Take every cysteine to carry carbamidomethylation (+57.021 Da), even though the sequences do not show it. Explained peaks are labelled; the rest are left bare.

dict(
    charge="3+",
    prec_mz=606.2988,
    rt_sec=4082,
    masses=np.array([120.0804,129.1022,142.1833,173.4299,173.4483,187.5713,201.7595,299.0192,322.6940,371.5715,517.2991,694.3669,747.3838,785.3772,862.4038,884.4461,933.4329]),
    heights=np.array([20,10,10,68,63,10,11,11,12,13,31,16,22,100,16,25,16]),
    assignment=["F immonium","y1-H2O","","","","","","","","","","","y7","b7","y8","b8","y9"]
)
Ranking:
1. RLLGDDDVADSSAFHAK - good
Modifications: none
Monoisotopic mass: 1815.8751 Da
Precursor error: -0.3 ppm
Protein match: WD repeat-containing protein 62 (Wdr62, Q3U3T8)
Protein's organism: Mus musculus
Stretches of unproven order: R1-D7, S11-K17

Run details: Material from Mus musculus was analysed. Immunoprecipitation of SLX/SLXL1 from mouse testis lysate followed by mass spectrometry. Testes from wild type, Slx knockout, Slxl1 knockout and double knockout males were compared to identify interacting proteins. Experimental condition: material: testis lysate; treatment: SLX/SLXL1 antibody immunoprecipitation. For digestion, trypsin was used. The spectra were recorded with HCD fragmentation.